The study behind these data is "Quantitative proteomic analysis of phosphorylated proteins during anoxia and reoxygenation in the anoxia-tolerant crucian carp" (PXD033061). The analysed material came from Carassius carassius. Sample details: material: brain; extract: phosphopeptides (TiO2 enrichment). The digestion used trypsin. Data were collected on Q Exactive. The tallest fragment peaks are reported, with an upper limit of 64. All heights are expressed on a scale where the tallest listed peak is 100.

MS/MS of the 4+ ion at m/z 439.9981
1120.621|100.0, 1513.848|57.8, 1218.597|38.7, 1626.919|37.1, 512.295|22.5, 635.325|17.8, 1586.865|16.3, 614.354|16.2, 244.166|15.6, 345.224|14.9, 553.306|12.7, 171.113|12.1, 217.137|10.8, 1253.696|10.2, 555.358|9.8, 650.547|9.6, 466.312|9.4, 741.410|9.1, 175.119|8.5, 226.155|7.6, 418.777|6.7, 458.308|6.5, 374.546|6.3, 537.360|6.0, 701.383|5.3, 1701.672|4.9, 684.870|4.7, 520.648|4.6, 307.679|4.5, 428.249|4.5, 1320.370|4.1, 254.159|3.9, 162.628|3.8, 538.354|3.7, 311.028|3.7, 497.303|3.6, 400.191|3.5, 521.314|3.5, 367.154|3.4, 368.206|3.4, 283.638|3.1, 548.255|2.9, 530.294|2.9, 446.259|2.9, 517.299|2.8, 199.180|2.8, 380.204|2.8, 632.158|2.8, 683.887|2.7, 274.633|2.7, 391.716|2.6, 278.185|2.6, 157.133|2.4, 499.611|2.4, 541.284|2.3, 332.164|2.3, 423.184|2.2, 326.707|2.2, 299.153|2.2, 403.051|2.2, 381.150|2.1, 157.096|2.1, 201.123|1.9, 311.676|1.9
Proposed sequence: VAIIRT(+79.97)PPKSPATTPK
Est. probability: 0.99
Modified residues: phosphorylation on T6; Theoretical neutral mass: 1755.9648 Da; Share of listed intensity explained: 21%; Backbone bonds with an ion: 8 of 15; Observed mass: 1755.963 Da; Residues the ladder does not order: I3-T6, P7-K9, P15-K16
Ion assignments:
244.17	y_2
446.26	y_4
517.30	y_5
614.35	y_6
307.68	y_6^2
701.38	y_7
512.30	y_10^2
1586.87	y_14
553.31	y_15^3
171.11	b_2
226.16	y_2-H2O
428.25	y_4-H2O